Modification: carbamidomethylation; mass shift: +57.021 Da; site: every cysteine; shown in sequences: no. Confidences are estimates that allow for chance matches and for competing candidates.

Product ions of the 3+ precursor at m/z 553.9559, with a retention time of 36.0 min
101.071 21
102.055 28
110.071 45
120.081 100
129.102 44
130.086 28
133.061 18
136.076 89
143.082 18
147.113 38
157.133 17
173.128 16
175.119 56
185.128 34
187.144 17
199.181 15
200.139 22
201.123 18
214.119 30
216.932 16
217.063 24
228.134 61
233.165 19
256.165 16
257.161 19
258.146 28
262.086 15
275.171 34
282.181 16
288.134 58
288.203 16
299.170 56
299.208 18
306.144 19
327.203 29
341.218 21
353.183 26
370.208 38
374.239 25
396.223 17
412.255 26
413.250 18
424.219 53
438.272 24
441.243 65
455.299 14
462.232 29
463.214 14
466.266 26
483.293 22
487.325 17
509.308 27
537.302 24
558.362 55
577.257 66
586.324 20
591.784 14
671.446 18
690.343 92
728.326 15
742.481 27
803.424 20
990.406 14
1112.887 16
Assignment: M[Oxidation]NLNHYEAIALVQK
Assignment confidence: very high
Chemical formula: C73H118N20O22S; Precursor mass error: +0.5 ppm; Share of listed intensity explained: 32%; Cleavages seen: 9 of 13; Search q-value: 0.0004; From protein: Triosephosphate isomerase (tpiA, P9WG43); Location: 13-26; Taxon: Mycobacterium tuberculosis; Precursor neutral mass: 1658.846 Da; Residues whose order the peaks leave open: M1-N2, L3-N4, H5-E7
Labelled peaks:
147.113,y1
275.171,y2
374.239,y3
487.325,y4
558.362,y5
671.446,y6
742.481,y7
586.324,y10^2+
262.086,b2
129.102,y1-18
130.086,y1-17
257.161,y2-18
258.146,y2-17
256.165,AIA internal
341.218,LVQ internal
412.255,ALVQ internal
101.071,Imm-Q
102.055,Imm-E
110.071,Imm-H
136.076,Imm-Y

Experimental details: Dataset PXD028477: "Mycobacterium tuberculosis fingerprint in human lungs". Species listed for the study: Homo sapiens and Mycobacterium tuberculosis H37Rv. Recorded for this sample: material: exhaled breath condensate; extract: total protein, trypsin digest. Proteins were proteolysed with trypsin. Measured on Q Exactive HF-X.